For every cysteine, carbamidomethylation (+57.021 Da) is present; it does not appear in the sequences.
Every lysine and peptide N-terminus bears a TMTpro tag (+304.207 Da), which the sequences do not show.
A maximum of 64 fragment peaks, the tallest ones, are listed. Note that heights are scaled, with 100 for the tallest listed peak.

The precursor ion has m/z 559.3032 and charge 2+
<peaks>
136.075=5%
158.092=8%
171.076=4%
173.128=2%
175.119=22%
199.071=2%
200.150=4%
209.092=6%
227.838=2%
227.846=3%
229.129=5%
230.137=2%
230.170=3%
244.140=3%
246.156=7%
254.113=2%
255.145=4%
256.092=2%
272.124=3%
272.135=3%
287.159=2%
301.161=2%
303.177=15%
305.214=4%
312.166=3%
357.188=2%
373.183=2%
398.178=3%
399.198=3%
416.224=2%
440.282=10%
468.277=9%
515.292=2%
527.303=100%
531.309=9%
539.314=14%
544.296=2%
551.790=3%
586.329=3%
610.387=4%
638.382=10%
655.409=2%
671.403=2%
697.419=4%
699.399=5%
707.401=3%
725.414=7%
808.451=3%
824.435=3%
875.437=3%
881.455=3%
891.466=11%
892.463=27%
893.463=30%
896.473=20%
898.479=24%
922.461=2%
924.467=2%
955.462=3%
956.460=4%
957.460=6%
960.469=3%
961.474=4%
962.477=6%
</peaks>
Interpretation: YAVSM[Oxidation]AR
Confidence: confident
Other candidates: none
Modified residues: oxidation on M5 | Monoisotopic mass: 1116.5922 Da | Precursor mass error: -0.3 ppm | Matched intensity: 47% | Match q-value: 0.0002
Ion assignments: {"Imm-Y": 136.075, "y1-NH3+": 158.092, "y1+": 175.119, "y2-NH3+": 229.129, "y2+": 246.156, "tag ion": 305.214, "y4-CH4SO+": 416.224, "a1+": 440.282, "b1+": 468.277, "y5-CH4SO+": 515.292, "prec-CH4SO++": 527.303, "b2+": 539.314, "y6-CH4SO+": 586.329, "a3+": 610.387, "b3+": 638.382, "a4+": 697.419, "b4-H2O+": 707.401, "b4+": 725.414, "b5-CH4SO+": 808.451}

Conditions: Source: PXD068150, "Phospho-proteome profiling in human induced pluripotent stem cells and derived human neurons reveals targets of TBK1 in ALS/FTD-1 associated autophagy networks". Organism of origin: Homo sapiens. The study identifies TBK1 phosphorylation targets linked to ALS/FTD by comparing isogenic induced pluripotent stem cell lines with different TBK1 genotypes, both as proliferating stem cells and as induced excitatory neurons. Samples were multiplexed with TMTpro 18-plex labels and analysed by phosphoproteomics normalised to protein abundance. Recorded for this sample: method: TMTpro 18-plex, Orbitrap HCD MS2. Protease used: trypsin. These are HCD spectra.